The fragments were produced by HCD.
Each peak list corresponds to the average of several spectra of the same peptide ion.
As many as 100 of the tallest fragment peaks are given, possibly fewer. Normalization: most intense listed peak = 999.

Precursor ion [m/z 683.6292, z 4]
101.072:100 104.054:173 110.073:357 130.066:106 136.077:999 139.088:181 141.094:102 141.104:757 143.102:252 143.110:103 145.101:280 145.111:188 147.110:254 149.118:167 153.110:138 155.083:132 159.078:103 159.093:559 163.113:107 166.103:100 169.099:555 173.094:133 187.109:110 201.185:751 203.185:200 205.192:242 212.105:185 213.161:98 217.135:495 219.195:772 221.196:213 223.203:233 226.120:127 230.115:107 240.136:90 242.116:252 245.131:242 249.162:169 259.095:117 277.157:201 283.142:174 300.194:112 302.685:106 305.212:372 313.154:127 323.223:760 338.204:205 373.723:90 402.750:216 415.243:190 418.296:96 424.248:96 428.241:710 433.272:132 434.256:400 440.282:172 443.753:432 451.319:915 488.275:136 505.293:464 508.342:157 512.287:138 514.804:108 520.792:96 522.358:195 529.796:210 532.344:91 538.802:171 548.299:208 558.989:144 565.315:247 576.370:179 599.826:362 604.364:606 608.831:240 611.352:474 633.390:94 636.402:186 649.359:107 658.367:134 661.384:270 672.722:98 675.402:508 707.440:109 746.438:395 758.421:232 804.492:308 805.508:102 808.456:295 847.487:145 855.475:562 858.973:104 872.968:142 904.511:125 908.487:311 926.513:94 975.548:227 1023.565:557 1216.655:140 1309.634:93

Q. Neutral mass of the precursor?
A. Computed: 2730.488 Da. Method: (m/z − 1.00728) × 4.

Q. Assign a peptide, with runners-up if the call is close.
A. (itraq8)-EAVAATGATASVIYVPAPFC(cam)K(itraq8)
Assignment confidence: 0.99

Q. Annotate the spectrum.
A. imm(Y) (136.077); ATG-18 internal (212.105); ATG internal (230.115); SVI internal (300.194); tag ion (305.212); y4(2+) (428.241); b1 (434.256); y1 (451.319); b2 (505.293); y6(2+) (512.287); a3 (576.370); b3 (604.364); y2 (611.352); b4 (675.402); b5 (746.438); y3 (758.421); b6 (847.487); y4 (855.475); b7 (904.511); y5 (926.513); b8 (975.548); y6 (1023.565); b11-18 (1216.655)

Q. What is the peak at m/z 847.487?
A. At m/z 847.487 the ion is b6, which denotes the first 6 residues (EAVAAT), charge 1+.

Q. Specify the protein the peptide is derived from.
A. Succinate--CoA ligase [ADP-forming] subunit alpha (sucD, P0AGE9), residues 59 to 79.

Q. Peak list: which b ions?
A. b1, b2, b3, b4, b5, b6, b7 and b8.

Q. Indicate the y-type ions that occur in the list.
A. y1, y2, y3, y4, y5 and y6.